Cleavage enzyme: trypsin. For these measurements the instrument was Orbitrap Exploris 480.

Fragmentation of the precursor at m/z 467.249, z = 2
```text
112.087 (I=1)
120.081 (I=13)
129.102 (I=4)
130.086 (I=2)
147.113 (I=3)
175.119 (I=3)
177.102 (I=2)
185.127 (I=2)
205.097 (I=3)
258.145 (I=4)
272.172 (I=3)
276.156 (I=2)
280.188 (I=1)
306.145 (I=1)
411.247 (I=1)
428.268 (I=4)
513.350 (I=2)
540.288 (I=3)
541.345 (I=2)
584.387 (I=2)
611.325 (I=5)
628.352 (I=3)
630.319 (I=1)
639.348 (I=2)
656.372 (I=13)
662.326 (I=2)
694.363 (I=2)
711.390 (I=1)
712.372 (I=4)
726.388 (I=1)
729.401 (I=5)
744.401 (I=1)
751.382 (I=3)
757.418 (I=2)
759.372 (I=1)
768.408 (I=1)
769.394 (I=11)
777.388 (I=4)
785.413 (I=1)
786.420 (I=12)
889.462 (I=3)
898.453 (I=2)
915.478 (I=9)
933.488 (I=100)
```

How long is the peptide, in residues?
Peptide length = 8 residues.

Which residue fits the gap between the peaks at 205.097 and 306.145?
The spacing comes out at 101.048. That corresponds to threonine (T), residue mass 101.048.

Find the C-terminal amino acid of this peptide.
It is arginine (R).

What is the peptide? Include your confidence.
* FGTAERPR - 0.99

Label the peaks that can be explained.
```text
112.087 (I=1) imm. R-NH3
120.081 (I=13) imm. F
129.102 (I=4) none
130.086 (I=2) none
147.113 (I=3) none
175.119 (I=3) y(1)
177.102 (I=2) a(2)
185.127 (I=2) none
205.097 (I=3) b(2)
258.145 (I=4) none
272.172 (I=3) y(2)
276.156 (I=2) none
280.188 (I=1) none
306.145 (I=1) b(3)
411.247 (I=1) y(3)-NH3
428.268 (I=4) y(3)
513.350 (I=2) none
540.288 (I=3) y(4)-NH3
541.345 (I=2) none
584.387 (I=2) none
611.325 (I=5) y(5)-NH3
628.352 (I=3) y(5)
630.319 (I=1) none
639.348 (I=2) none
656.372 (I=13) none
662.326 (I=2) b(6)
694.363 (I=2) none
711.390 (I=1) y(6)-H2O
712.372 (I=4) y(6)-NH3
726.388 (I=1) none
729.401 (I=5) y(6)
744.401 (I=1) none
751.382 (I=3) none
757.418 (I=2) none
759.372 (I=1) b(7)
768.408 (I=1) y(7)-H2O
769.394 (I=11) y(7)-NH3
777.388 (I=4) none
785.413 (I=1) none
786.420 (I=12) y(7)
889.462 (I=3) none
898.453 (I=2) none
915.478 (I=9) none
933.488 (I=100) prec
```

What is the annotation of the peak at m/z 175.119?
m/z 175.119 is identified as y(1), representing the last residue (R), charge 1+.

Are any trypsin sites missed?
Zero missed sites.

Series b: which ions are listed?
b2, b3, b6 and b7.